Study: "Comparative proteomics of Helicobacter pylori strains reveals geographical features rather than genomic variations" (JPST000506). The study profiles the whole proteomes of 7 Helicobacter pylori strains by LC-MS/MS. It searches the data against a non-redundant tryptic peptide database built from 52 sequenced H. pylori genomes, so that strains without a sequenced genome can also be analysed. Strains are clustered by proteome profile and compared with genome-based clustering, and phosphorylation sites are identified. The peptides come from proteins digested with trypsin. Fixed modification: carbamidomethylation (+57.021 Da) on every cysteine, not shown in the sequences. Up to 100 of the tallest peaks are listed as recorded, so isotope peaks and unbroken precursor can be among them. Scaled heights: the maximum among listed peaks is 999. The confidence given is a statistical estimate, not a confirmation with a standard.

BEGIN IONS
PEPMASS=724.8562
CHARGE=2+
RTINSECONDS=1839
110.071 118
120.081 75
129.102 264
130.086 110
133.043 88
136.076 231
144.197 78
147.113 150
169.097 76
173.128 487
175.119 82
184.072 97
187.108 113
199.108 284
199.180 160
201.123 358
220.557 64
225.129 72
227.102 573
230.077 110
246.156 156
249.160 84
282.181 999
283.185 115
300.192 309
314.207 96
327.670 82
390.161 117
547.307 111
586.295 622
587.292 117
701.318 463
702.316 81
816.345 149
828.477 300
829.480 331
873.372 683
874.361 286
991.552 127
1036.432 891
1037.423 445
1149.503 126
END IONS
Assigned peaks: 136.08 (imm(Y)); 169.10 (b2-H2O); 173.13 (SL-CO internal); 175.12 (y1); 187.11 (b2); 199.11 (PE-CO internal); 201.12 (SL internal); 227.10 (PE internal); 230.08 (N[+0.9840]GG internal); 246.16 (y2); 282.18 (b3-H2O); 283.19 (b3-H2O+i); 300.19 (b3); 314.21 (SLL internal); 586.30 (y6); 701.32 (y7); 702.32 (y7+i); 816.35 (y8); 873.37 (y9); 1036.43 (y10); 1149.50 (y11)
Assignment: VSLLYGDN[+0.9840]GGPEAR
Probability: 0.99
Calculated mass: 1447.6943 Da; Precursor error: +2.4 ppm; Explained intensity: 68%; Protein's organism: Helicobacter pylori; Observed mass: 1447.698 Da; Stretches of unproven order: V1-S2, G9-E12